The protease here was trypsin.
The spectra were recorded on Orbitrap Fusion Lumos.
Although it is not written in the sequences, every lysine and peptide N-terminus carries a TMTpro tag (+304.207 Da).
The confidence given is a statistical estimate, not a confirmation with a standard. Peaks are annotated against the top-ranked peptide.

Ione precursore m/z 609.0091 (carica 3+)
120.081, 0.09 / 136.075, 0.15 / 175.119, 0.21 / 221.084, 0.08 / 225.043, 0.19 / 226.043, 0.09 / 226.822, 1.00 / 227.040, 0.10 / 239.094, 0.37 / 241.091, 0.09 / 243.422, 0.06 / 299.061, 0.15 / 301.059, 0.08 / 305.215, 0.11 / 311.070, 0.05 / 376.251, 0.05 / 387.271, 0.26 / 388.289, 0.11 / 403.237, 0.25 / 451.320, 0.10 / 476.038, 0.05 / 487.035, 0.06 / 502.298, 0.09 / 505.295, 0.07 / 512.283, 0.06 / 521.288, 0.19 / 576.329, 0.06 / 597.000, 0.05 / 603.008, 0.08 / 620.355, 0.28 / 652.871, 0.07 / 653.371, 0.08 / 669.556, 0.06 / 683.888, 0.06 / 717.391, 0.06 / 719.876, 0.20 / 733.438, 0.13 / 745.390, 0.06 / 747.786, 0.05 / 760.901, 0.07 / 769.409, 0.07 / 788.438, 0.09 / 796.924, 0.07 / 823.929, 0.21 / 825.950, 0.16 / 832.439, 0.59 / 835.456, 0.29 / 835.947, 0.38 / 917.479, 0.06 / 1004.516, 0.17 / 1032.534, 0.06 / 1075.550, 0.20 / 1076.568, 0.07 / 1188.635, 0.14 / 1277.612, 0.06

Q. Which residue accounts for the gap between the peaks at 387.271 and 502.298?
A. The difference is 115.027, which corresponds to aspartate (D), residue mass 115.027.

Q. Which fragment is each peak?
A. 175.119: y1; 387.271: y3; 502.298: y4; 403.237: y6++; 652.871: y11++; 717.391: y12++; 521.288: b2; 620.355: b3; 733.438: b4; 719.876: b10++; 769.409: b11++; 825.950: b12++; 788.438: y6-NH3; 917.479: y7-NH3; 1004.516: y8-NH3; 1075.550: y9-NH3; 1188.635: y10-NH3; 760.901: b11-NH3++; 603.008: p-H2O+++; 120.081: imm(F); 305.215: tag ion; 653.371: y11++ M+1

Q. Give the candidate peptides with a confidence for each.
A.
#1 SEVLASEFRDVLR, probability 0.99

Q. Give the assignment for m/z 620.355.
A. The peak at m/z 620.355 is assigned to b3, which represents the first 3 residues (SEV), charge 1+.

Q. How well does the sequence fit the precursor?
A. The error is -0.6 ppm, given a calculated m/z of 609.0095.

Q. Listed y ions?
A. y1, y3, y4, y6, y11 and y12.